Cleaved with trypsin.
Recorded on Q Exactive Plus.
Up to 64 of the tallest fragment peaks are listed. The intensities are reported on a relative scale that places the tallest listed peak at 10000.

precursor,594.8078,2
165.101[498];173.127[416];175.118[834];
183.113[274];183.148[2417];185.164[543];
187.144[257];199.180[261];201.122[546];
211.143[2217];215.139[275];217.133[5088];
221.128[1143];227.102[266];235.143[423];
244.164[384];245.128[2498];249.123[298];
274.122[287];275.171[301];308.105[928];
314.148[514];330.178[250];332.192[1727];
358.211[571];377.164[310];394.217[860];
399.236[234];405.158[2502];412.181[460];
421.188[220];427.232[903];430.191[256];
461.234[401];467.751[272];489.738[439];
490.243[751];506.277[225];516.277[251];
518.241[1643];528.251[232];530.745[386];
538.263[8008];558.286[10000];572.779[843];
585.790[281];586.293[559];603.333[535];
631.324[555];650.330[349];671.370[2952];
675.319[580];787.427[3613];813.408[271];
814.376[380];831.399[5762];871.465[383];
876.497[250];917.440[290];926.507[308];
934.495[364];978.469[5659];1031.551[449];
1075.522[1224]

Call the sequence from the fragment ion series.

The precursor's neutral mass is 1187.601 Da, given m/z 594.8078 and charge 2+.

Stepping through the y ions from the C-terminus, beginning from water plus a proton (19.018):
y? 275.171: +256.153 = a gap (could be K + Q, in either order)
y? 332.192: +57.021 = G
y? 461.234: +129.042 = E
y? 558.286: +97.052 = P
y? 671.370: +113.084 = L/I
y? 831.399: +160.029 = C(+57.02)
y? 978.469: +147.070 = F
y? 1075.522: +97.053 = P
How far from the last y ion to MH+? 113.09 = L/I

With a proton (1.007) as the starting point, the b ladder from the N-terminus reads:
b2 211.143: +210.136 = a gap (could be L/I + P, in either order)
b3 358.211: +147.068 = F
b4 518.241: +160.030 = C(+57.02)
b5 631.324: +113.083 = L/I

These singly charged ions give only part of the sequence: LPFC[Carbamidomethyl]LPEG{256.153}. L = Leu or Ile.

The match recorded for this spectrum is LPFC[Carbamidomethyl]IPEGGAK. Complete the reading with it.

- GAK: calculated 256.154, observed 256.153
Peptide mass: 1187.601 Da (calculated).

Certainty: 99%
Matched peaks:
ion	m/z
y6	558.286
y10^2	538.263
y8	831.399
y9	978.469
internal PF-28	217.133
y7	671.370
internal PFC[Carbamidomethyl]	405.158
internal PF	245.128
a2	183.148
b2	211.143
y4	332.192
b4	518.241
y10	1075.522
internal FC[Carbamidomethyl]	308.105
a4	490.243
b3	358.211
precursor-17^2	586.293
b5	631.324
y2-17	201.122
a5	603.333
internal PEGGA	412.181
y9^2	489.738
y5	461.234
y8-17	814.376
y3	275.171
internal C[Carbamidomethyl]I	274.122
internal PE	227.102
internal FC[Carbamidomethyl]I	421.188